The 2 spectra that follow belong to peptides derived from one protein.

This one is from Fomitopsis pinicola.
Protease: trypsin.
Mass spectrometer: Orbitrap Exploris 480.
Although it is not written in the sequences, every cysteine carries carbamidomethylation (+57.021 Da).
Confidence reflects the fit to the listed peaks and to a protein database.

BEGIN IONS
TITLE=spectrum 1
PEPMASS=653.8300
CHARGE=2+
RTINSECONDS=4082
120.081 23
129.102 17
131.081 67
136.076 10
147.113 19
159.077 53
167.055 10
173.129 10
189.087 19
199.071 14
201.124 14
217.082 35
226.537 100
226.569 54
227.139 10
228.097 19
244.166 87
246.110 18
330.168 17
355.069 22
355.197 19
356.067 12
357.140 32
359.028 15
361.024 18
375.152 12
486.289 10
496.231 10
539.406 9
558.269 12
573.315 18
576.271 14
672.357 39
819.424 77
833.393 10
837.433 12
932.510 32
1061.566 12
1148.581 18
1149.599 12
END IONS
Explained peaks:
| m/z | ion |
|---|---|
| 120.081 | immonium F |
| 129.102 | y1-H2O |
| 131.081 | a2 |
| 147.113 | y1 |
| 159.077 | b2 |
| 189.087 | internal SE-CO |
| 199.071 | internal SE-H2O |
| 217.082 | internal SE |
| 227.139 | y2-NH3 |
| 228.097 | b3-H2O |
| 244.166 | y2 |
| 246.110 | b3 |
| 330.168 | internal SEL |
| 355.197 | y3-H2O |
| 357.140 | b4-H2O |
| 375.152 | b4 |
| 486.289 | y4 |
| 672.357 | y6 |
| 819.424 | y7 |
| 932.510 | y8 |
| 1061.566 | y9 |
| 1148.581 | y10 |
Candidates:
#1 SASELFGELEPK (confidence 99%)

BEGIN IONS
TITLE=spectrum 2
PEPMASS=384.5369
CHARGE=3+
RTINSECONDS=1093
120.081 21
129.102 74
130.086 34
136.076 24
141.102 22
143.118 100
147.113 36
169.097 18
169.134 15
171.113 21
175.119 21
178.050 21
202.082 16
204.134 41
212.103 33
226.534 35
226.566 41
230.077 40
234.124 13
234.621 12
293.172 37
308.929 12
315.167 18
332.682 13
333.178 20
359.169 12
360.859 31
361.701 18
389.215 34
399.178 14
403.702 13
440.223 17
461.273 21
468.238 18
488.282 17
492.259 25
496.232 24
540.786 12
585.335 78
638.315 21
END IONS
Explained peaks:
| m/z | ion |
|---|---|
| 120.081 | immonium F |
| 129.102 | y1-H2O |
| 130.086 | y1-NH3 |
| 141.102 | a2 |
| 147.113 | y1 |
| 169.097 | b2 |
| 204.134 | y2 |
| 293.172 | y6 2+ |
| 359.169 | internal PNF |
| 360.859 | y10 3+ |
| 361.701 | y7 2+ |
| 389.215 | y4 |
| 399.178 | internal NFH |
| 488.282 | y5 |
| 492.259 | y9 2+ |
| 496.232 | internal PNFH |
| 540.786 | y10 2+ |
| 585.335 | y6 |
Candidates:
#1 APNFHPVNAGK (confidence 99%)

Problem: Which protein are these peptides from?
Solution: Oxidative stress survival Svf1-like protein (FOMPIDRAFT_96051, S8G5T7, Fomitopsis schrenkii).

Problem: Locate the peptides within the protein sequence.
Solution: APNFHPVNAGK (16-26), SASELFGELEPK (27-38).

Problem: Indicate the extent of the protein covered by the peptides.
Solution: The peptides include 23 of the 425 residues of the protein (5%).